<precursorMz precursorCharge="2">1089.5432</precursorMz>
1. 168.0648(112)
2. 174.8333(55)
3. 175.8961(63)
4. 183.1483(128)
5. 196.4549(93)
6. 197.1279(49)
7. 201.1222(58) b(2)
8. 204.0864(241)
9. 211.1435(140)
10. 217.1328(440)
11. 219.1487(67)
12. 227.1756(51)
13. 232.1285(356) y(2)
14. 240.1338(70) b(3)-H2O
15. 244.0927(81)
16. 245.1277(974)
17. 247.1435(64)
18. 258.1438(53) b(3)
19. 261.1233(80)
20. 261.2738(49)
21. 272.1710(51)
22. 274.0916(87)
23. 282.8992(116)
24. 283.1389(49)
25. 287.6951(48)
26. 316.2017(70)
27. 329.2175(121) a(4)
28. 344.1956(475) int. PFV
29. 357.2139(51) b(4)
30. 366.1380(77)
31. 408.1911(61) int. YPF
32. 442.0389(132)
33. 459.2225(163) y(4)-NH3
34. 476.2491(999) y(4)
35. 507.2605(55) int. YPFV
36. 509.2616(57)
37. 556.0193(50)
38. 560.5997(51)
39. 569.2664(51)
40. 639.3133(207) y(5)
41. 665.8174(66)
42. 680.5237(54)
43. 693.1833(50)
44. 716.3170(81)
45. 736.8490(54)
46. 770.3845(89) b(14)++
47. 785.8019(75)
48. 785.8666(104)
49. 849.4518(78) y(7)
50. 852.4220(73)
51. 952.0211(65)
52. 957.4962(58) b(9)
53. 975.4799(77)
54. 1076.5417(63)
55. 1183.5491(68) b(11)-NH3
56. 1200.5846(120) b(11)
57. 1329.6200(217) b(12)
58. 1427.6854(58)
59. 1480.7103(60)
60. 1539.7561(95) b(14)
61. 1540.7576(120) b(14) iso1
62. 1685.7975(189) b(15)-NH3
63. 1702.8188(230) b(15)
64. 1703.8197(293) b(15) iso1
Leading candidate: LSGVQENKTQDEPLYPFVN, 0.99
Mods: none
Elemental formula: C97H148N24O33
Theoretical neutral mass: 2177.0641 Da
Precursor mass error: +3.6 ppm
Share of listed intensity explained: 49%
Protein match: Cystatin-B (LOC115570103, A0A671W695)
Position in protein: 90-108
Taxon: Sparus aurata
Measured neutral mass: 2177.072 Da
Order not shown by the fragments: L1-S2, Q5-T9, Q10-D11, P13-L14, P16-F17, V18-N19

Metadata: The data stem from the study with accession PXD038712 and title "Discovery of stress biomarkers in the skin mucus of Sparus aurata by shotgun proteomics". Organism(s): Sparus aurata. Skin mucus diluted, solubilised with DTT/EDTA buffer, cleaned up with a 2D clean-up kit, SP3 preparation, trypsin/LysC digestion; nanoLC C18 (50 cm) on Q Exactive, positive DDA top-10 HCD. Experimental condition: material: skin mucus; treatment: hypoxia. Peptides were produced with trypsin as the protease. What were the spectra measured on? Q Exactive.